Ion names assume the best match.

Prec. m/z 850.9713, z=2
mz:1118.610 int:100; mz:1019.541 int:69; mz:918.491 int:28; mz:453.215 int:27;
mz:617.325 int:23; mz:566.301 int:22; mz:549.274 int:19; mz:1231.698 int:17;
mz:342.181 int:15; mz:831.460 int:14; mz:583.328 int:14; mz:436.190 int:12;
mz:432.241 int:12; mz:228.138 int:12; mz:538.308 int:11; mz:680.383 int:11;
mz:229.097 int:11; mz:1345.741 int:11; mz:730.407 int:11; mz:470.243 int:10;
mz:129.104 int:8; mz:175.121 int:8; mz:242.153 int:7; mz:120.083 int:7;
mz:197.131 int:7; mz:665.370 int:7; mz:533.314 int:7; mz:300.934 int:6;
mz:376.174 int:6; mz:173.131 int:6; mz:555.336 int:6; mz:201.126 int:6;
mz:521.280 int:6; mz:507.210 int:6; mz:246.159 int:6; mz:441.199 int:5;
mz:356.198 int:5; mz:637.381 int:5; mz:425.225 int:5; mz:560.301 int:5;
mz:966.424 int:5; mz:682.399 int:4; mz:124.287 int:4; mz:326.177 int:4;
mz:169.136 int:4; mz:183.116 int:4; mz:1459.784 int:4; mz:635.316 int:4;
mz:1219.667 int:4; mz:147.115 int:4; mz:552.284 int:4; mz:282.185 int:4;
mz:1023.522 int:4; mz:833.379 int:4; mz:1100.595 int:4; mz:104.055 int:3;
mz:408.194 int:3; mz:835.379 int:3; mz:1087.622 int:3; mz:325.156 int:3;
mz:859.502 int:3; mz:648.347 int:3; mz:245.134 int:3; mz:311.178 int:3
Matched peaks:
173.131,int. VT-28
175.121,y1
183.116,int. VT-18
201.126,int. VT
228.138,int. LN
229.097,int. NN
242.153,b3
246.159,y2
342.181,int. LNN
356.198,b4
432.241,y3
453.215,b5-17
470.243,b5
555.336,a6
560.301,y4
566.301,b6-17
583.328,b6
617.325,y5
665.370,b7-17
682.399,b7
730.407,y6
831.460,y7
918.491,y8
1019.541,y9
1100.595,y10-18
1118.610,y10
1231.698,y11
1345.741,y12
1459.784,y13
Putative peptide: GALNNIVTSTLGQWAR [0.99]
Modified residues: none
Precursor mass error: +16.1 ppm
Matched intensity: 71%
Bond coverage: 13 of 15
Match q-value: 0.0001
Protein's organism: Brochothrix thermosphacta

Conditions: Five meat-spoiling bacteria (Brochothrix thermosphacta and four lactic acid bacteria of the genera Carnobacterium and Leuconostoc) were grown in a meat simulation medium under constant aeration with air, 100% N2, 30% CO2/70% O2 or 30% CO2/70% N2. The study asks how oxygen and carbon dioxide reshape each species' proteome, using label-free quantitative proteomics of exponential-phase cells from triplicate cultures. Sample details: material: bacterial cells; medium: meat simulation medium; time: exponential growth phase. Cleaved with trypsin. Note that the data were acquired on Q Exactive HF-X with HCD fragmentation.